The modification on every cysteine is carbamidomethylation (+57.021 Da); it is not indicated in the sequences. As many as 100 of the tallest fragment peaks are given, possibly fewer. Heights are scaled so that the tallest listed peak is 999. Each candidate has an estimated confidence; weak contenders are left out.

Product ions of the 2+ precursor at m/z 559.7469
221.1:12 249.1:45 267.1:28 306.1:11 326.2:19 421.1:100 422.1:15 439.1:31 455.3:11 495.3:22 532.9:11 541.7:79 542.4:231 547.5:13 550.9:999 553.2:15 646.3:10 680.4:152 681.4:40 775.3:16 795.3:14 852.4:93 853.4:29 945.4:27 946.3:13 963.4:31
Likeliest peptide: EHGDPQEGLH
Confidence in the match: firm
Mods: none; Precursor error: +0.4 ppm; Explained intensity: 82%; Cleavages seen: 6 of 9; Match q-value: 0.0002; Termini: one end was not made by the enzyme; Order not shown by the fragments: G3-D4, P5-Q6, G8-L9
Fragment ions:
b2-H2O+ 249.1
b2+ 267.1
b3-H2O+ 306.1
y3+ 326.2
b4-H2O+ 421.1
b4-H2O+ isotope 422.1
b4+ 439.1
y4+ 455.3
y9++ 495.3
p-H2O++ 550.9
b6-H2O+ 646.3
y6+ 680.4
y6+ isotope 681.4
b7-H2O+ 775.3
y8+ 852.4
y8+ isotope 853.4
b9-H2O+ 945.4
b9-H2O+ isotope 946.3
b9+ 963.4

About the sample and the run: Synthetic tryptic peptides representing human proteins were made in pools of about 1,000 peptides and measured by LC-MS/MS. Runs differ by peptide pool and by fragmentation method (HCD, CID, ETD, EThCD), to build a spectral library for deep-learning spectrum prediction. Experimental condition: run type: standard; material: synthetic tryptic peptide pool. For these measurements the instrument was Orbitrap Fusion ETD and fragmentation was done by CID. Expect fragment mass errors of up to 0.5 m/z. These are synthetic peptides, not a digest.